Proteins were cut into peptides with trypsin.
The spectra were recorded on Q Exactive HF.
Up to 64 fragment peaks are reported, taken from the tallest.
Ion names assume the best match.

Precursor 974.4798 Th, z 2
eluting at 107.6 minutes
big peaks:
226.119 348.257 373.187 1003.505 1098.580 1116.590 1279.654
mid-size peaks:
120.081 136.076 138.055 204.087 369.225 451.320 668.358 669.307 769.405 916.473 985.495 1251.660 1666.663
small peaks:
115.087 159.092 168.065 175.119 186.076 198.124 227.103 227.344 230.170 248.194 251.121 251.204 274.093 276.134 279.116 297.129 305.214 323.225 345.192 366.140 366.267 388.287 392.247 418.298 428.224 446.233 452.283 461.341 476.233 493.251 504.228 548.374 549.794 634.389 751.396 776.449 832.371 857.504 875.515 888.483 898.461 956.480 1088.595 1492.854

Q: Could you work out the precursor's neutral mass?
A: Multiplying (m/z − 1.00728) by 2 gives a neutral mass of 1946.945 Da.

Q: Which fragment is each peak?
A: y(2) 297.13, y(5) 669.31, y(6) 832.37, b(1) 452.28, b(3) 668.36, b(4) 769.41, b(5) 916.47, b(6) 1003.51, b(7) 1116.59, b(8) 1279.65, y(2)-H2O 279.12, b(4)-H2O 751.40, b(5)-H2O 898.46, b(6)-H2O 985.50, b(7)-H2O 1098.58, a(5) 888.48, a(7) 1088.60, a(8) 1251.66, internal-PQ-CO 198.12, internal-PQ 226.12, internal-QF 276.13, internal-PQF 373.19, internal-PQFM 504.23, imm. F 120.08, imm. Y 136.08, whole tag 305.21

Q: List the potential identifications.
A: (tmtpro)-FSETFSLYPQFMF
Assignment confidence: 99%

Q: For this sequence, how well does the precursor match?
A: Theory gives m/z 974.4797; the error is then +0.1 ppm.

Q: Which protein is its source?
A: Protein transport protein SEC23 (Sec23a, F7F6X6), residues 570 to 582.

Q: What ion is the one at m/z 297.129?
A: What appears at m/z 297.129 is y(2), namely the last 2 residues (MF), charge 1+.